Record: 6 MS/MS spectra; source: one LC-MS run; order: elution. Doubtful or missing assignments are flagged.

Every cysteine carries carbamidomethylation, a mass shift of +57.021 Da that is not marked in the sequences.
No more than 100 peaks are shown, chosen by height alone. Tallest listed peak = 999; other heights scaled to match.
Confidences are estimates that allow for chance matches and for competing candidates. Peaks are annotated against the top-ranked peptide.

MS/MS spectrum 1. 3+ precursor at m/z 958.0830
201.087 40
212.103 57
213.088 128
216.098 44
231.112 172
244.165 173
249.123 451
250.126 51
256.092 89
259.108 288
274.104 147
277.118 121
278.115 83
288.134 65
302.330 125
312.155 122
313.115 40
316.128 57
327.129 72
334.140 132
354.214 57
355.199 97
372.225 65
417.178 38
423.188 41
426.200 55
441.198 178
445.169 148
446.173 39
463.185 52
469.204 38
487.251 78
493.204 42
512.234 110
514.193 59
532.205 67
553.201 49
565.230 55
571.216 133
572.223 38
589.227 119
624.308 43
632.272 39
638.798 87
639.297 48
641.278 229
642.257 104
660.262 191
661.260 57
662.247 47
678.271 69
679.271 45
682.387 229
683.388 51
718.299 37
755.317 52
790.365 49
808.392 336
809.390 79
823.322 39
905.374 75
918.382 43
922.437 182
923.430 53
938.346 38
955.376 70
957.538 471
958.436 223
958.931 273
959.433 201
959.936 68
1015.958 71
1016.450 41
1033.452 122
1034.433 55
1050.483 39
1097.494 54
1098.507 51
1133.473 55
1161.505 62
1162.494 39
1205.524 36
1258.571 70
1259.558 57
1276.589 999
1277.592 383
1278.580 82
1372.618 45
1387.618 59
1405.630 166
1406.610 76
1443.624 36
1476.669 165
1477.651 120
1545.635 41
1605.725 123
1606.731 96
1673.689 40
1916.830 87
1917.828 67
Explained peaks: [(244.165, "y_2"), (372.225, "y_3"), (487.251, "y_4"), (624.308, "y_5"), (808.392, "y_7"), (922.437, "y_8"), (1050.483, "y_9"), (1276.589, "y_11"), (638.798, "y_11^2"), (1405.630, "y_12"), (1476.669, "y_13"), (1605.725, "y_14"), (1015.958, "y_18^2"), (1097.494, "y_19^2"), (1161.505, "y_21^2"), (277.118, "b_2"), (334.140, "b_3"), (463.185, "b_4"), (678.271, "b_7"), (955.376, "b_9"), (354.214, "y_3-H2O"), (355.199, "y_3-NH3"), (1258.571, "y_11-H2O"), (1259.558, "y_11-NH3"), (1387.618, "y_12-H2O"), (259.108, "b_2-H2O"), (316.128, "b_3-H2O"), (445.169, "b_4-H2O"), (532.205, "b_5-H2O"), (589.227, "b_6-H2O"), (660.262, "b_7-H2O"), (823.322, "b_8-H2O"), (938.346, "b_9-NH3"), (1034.433, "b_10-H2O"), (249.123, "a_2"), (201.087, "EA internal"), (212.103, "NP internal"), (213.088, "PD internal"), (216.098, "SGA internal"), (256.092, "GES-H2O internal"), (274.104, "GES internal"), (278.115, "YN internal"), (312.155, "PDV internal"), (327.129, "NPD internal"), (426.200, "NPDV internal"), (441.198, "PDVE internal"), (469.204, "PEQN internal"), (512.234, "PDVEA internal"), (641.278, "PDVEAE internal"), (250.126, "a_2 isotope"), (446.173, "b_4-H2O isotope"), (639.297, "y_11^2 isotope"), (661.260, "b_7-H2O isotope"), (679.271, "b_7 isotope"), (809.390, "y_7 isotope"), (1277.592, "y_11 isotope"), (1606.731, "y_14 isotope")]
Possible identities:
- EFGESGAYNPDVEAEPEQNPSHDQPK isolated at M+1 - 99%
Modified residues: none | Formula: C122H175N33O48 | Calculated mass: 2870.2267 Da | Cleavages seen: 18 of 25

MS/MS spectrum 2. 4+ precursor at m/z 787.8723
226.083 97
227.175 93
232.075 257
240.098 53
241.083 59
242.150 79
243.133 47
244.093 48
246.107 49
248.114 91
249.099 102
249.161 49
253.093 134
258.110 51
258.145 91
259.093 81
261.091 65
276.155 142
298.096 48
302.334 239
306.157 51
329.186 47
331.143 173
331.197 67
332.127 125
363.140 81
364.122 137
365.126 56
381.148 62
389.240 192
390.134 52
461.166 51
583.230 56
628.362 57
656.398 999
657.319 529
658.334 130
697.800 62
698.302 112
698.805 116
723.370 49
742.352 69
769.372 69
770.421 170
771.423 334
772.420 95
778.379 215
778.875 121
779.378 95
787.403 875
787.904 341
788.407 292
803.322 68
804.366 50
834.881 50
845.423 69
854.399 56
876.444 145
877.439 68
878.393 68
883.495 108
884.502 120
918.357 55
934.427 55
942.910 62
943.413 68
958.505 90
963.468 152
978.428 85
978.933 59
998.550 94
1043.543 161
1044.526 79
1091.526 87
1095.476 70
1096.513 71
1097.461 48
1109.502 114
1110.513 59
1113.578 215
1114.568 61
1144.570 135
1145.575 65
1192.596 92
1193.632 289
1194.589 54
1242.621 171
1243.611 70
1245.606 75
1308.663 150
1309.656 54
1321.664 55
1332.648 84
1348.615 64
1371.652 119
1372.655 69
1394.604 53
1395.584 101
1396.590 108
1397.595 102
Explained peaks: [(854.399, "y_8"), (1109.502, "y_11"), (942.910, "y_18^2"), (978.428, "y_19^2"), (1095.476, "y_21^2"), (232.075, "b_2"), (331.143, "b_3"), (845.423, "b_8"), (958.505, "b_9"), (1192.596, "b_11"), (1245.606, "b_12-H2O"), (943.413, "y_18^2 isotope"), (978.933, "y_19^2 isotope"), (1110.513, "y_11 isotope")]
Possible identities:
- CAVASDKLLYAAGGNLHCHPSAESSFAEGK isolated at M+1 - 90%
Modified residues: only the fixed ones | Formula: C134H207N39O45S2 | Calculated mass: 3146.4550 Da | Cleavages seen: 8 of 29

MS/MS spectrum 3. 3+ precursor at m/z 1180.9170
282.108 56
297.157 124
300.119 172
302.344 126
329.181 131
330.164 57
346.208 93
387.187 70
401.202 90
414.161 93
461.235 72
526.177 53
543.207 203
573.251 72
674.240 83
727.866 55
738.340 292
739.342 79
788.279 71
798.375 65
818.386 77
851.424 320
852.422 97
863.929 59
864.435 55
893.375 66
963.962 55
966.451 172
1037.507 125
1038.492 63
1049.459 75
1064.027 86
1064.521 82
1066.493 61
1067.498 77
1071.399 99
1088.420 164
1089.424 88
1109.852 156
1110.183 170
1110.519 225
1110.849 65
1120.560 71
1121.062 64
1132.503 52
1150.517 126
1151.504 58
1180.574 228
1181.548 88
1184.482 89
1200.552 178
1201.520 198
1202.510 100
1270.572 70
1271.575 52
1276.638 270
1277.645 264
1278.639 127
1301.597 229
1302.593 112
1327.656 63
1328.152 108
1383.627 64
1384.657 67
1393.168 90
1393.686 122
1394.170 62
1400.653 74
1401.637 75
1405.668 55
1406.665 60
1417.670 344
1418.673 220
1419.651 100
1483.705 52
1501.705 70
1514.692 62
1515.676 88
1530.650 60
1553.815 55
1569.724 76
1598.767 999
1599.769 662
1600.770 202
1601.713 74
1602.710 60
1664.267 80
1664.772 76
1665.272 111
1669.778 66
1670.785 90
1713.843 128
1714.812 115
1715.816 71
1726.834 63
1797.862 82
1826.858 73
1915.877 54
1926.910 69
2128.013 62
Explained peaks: [(346.208, "y_3"), (461.235, "y_4"), (738.340, "y_7"), (851.424, "y_8"), (966.451, "y_9"), (1037.507, "y_10"), (1200.552, "y_11"), (1301.597, "y_12"), (1400.653, "y_13"), (1501.705, "y_14"), (1598.767, "y_15"), (1726.834, "y_16"), (863.929, "y_16^2"), (1797.862, "y_17"), (1926.910, "y_18"), (963.962, "y_18^2"), (1064.027, "y_20^2"), (1120.560, "y_21^2"), (1327.656, "y_25^2"), (1393.168, "y_26^2"), (1664.267, "y_31^2"), (1109.852, "y_31^3"), (1201.520, "b_11"), (329.181, "y_3-NH3"), (1383.627, "y_13-NH3"), (1483.705, "y_14-H2O"), (1384.657, "y_26-NH3^2"), (1184.482, "b_11-NH3"), (1180.574, "precursor^3"), (282.108, "PSD-H2O internal"), (300.119, "PSD internal"), (330.164, "SIE internal"), (401.202, "SIEA internal"), (414.161, "PSDN internal"), (674.240, "PSDNEM internal"), (739.342, "y_7 isotope"), (852.422, "y_8 isotope"), (864.435, "y_16^2 isotope"), (1064.521, "y_20^2 isotope"), (1110.183, "y_31^3 isotope"), (1110.519, "y_31^3 2nd isotope"), (1110.849, "y_31^3 3rd isotope"), (1121.062, "y_21^2 isotope"), (1302.593, "y_12 isotope"), (1328.152, "y_25^2 isotope"), (1599.769, "y_15 isotope"), (1600.770, "y_15 2nd isotope"), (1664.772, "y_31^2 isotope"), (1665.272, "y_31^2 2nd isotope")]
Possible identities:
- VLPSDNEMNSNVISIEAKPTVTYADIGGYDQAK isolated at M+1 - 95%
Modified residues: none | Formula: C153H243N39O55S | Calculated mass: 3538.7137 Da | Cleavages seen: 20 of 32 | Protein match: 26S protease regulatory subunit 6B (QR46_1460, A0A132NWP9)

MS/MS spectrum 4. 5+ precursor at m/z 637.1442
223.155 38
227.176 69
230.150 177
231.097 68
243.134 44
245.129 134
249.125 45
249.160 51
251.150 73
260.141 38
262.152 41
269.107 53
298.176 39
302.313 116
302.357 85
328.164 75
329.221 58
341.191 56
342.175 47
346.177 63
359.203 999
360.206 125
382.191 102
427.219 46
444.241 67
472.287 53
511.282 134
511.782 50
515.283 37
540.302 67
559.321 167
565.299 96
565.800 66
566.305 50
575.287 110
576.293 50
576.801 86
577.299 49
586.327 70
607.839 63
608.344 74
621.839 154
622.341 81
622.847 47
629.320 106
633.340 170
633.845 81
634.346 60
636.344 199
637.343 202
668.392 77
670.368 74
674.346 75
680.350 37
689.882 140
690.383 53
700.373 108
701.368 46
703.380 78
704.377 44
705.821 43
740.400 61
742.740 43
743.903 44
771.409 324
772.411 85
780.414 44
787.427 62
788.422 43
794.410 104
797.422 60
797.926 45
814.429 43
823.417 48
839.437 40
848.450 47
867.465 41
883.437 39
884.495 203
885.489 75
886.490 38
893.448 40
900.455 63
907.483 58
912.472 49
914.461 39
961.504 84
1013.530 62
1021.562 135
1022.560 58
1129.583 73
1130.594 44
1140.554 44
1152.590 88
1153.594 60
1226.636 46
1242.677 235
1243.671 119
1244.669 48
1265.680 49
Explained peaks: [(262.152, "y_2"), (359.203, "y_3"), (472.287, "y_4"), (586.327, "y_5"), (700.373, "y_6"), (771.409, "y_7"), (884.495, "y_8"), (1021.562, "y_9"), (511.282, "y_9^2"), (341.191, "y_9^3"), (1152.590, "y_10"), (576.801, "y_10^2"), (1265.680, "y_11"), (633.340, "y_11^2"), (689.882, "y_12^2"), (740.400, "y_13^2"), (797.422, "y_14^2"), (230.150, "b_2"), (329.221, "b_3"), (444.241, "b_4"), (575.287, "b_5"), (703.380, "b_6"), (1129.583, "b_10"), (565.299, "b_10^2"), (1242.677, "b_11"), (621.839, "b_11^2"), (670.368, "b_12^2"), (743.903, "b_13^2"), (245.129, "y_2-NH3"), (342.175, "y_3-NH3"), (867.465, "y_8-NH3"), (839.437, "y_15-NH3^2"), (912.472, "y_16-H2O^2"), (961.504, "y_17-NH3^2"), (427.219, "b_4-NH3"), (893.448, "b_16-NH3^2"), (223.155, "HL-CO internal"), (227.176, "II internal"), (231.097, "TE internal"), (243.134, "EI internal"), (249.125, "FT internal"), (251.150, "HL internal"), (260.141, "MK internal"), (269.107, "MH internal"), (298.176, "PVT internal"), (328.164, "PFT-H2O internal"), (346.177, "PFT internal"), (382.191, "IMH internal"), (540.302, "PVTEI internal"), (674.346, "PFTNTI internal"), (360.206, "y_3 isotope"), (511.782, "y_9^2 isotope"), (565.800, "b_10^2 isotope"), (566.305, "b_10^2 2nd isotope"), (576.293, "b_5 isotope"), (577.299, "y_10^2 isotope"), (622.341, "b_11^2 isotope"), (622.847, "b_11^2 2nd isotope"), (633.845, "y_11^2 isotope"), (634.346, "y_11^2 2nd isotope"), (690.383, "y_12^2 isotope"), (772.411, "y_7 isotope"), (797.926, "y_14^2 isotope"), (1022.560, "y_9 isotope"), (1130.594, "b_10 isotope"), (1153.594, "y_10 isotope"), (1243.671, "b_11 isotope"), (1244.669, "b_11 2nd isotope")]
Possible identities:
- TKVDMKPVTEIPFTNTIIMHLANNIPSR isolated at M+1 - 90%
- TKVDMKPVTEIPFTN[Deamidated]TIIMHLANNIPSR - 5%
Modified residues: none | Formula: C141H234N38O41S2 | Calculated mass: 3179.6835 Da | Cleavages seen: 22 of 27

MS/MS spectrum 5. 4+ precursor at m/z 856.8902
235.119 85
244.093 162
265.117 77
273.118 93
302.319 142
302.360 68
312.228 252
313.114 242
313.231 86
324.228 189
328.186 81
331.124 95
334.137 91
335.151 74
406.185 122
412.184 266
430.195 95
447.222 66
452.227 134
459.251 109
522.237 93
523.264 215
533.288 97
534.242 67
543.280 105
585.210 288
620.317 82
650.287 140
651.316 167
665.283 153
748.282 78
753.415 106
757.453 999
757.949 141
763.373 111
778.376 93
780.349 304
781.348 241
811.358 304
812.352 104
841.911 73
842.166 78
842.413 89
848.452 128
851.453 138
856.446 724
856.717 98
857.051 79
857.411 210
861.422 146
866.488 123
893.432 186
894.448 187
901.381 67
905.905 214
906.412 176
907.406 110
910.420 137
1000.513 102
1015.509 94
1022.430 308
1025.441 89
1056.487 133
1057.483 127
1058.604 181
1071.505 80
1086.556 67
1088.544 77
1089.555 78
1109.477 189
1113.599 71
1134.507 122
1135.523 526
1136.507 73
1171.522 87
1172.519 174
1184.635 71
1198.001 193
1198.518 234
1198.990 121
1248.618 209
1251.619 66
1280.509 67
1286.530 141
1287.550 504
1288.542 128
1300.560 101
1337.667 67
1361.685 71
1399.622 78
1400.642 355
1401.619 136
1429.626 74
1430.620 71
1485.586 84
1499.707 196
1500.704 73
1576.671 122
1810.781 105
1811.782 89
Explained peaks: [(452.227, "y_3"), (523.264, "y_4"), (651.316, "y_5"), (811.358, "y_6"), (406.185, "y_6^2"), (910.420, "y_7"), (1025.441, "y_8"), (1300.560, "y_11"), (1429.626, "y_12"), (1576.671, "y_13"), (1810.781, "y_15"), (905.905, "y_15^2"), (1198.001, "y_20^2"), (244.093, "b_2"), (331.124, "b_3"), (430.195, "b_4"), (543.280, "b_5"), (753.415, "b_7"), (866.488, "b_8"), (313.114, "b_3-H2O"), (412.184, "b_4-H2O"), (324.228, "LPL internal"), (334.137, "FEG internal"), (906.412, "y_15^2 isotope"), (1430.620, "y_12 isotope"), (1811.782, "y_15 isotope")]
Possible identities:
- DQSVLPLLYPEQDDPHFEGFADVCQAYNR isolated at M+1 - 60%
- DQSVLPLLYPEQ[Deamidated]DDPHFEGFADVCQAYNR - 30%

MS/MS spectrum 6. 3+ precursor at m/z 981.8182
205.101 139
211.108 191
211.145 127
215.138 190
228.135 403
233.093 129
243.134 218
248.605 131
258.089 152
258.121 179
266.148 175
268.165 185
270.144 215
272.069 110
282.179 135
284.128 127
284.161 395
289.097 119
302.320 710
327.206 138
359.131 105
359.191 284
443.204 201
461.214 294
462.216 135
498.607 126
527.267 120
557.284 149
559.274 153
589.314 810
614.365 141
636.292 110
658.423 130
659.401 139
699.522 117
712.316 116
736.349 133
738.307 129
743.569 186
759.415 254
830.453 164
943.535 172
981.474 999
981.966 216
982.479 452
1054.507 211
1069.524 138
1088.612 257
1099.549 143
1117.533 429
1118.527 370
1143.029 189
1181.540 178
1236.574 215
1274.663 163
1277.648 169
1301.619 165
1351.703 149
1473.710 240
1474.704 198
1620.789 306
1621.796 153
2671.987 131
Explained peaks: [(589.314, "y_5"), (759.415, "y_7"), (830.453, "y_8"), (943.535, "y_9"), (1473.710, "y_14"), (1620.789, "y_15"), (1143.029, "y_20^2"), (1054.507, "y_19-NH3^2"), (284.161, "b_3-H2O"), (268.165, "GLP internal"), (359.191, "STVA internal"), (443.204, "PCGK internal"), (1474.704, "y_14 isotope"), (1621.796, "y_15 isotope")]
Possible identities:
- ISTVAWCYVELFTADDQLAGLPCGKK isolated at M+1 - 90%
Modified residues: only the fixed ones | Formula: C132H204N32O40S2 | Calculated mass: 2941.4354 Da | Cleavages seen: 7 of 25

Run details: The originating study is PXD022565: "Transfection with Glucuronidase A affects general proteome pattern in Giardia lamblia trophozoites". Sample species: Giardia duodenalis assemblage B. The peptides result from digestion with trypsin. Note that the data were acquired on Q Exactive HF with HCD fragmentation.